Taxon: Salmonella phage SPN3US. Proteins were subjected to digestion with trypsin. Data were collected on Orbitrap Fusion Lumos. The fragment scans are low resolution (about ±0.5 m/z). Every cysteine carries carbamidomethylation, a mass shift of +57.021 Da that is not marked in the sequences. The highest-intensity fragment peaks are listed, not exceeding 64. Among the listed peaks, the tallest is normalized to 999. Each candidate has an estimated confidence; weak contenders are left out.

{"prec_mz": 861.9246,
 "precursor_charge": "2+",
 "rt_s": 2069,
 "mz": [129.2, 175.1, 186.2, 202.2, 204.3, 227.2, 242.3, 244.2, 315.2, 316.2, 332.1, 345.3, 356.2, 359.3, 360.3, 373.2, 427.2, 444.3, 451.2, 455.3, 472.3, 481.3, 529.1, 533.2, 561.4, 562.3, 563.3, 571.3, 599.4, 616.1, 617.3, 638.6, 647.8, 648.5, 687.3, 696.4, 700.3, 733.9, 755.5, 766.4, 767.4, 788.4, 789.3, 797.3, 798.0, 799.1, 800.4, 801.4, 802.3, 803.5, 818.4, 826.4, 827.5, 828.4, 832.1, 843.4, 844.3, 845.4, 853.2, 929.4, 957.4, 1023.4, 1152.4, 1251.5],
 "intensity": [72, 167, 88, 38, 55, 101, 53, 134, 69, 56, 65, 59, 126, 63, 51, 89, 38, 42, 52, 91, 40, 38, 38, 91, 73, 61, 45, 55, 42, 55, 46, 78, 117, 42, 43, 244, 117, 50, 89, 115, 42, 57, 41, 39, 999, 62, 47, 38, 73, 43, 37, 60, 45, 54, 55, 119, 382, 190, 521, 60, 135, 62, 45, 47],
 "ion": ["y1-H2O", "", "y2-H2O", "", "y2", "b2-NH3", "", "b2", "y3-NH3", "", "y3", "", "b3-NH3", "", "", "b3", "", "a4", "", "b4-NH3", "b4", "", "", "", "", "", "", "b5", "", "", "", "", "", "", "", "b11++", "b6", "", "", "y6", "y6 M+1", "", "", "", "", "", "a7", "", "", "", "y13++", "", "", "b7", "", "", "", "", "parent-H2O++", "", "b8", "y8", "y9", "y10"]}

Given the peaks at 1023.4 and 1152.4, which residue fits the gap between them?
The step is 129.0; glutamate (E) has residue mass 129.0 and matches it.

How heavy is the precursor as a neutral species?
1721.835 Da, i.e. (m/z − 1.00728) × 2.

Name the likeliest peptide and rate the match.
SREVVEQEYRDQGK, high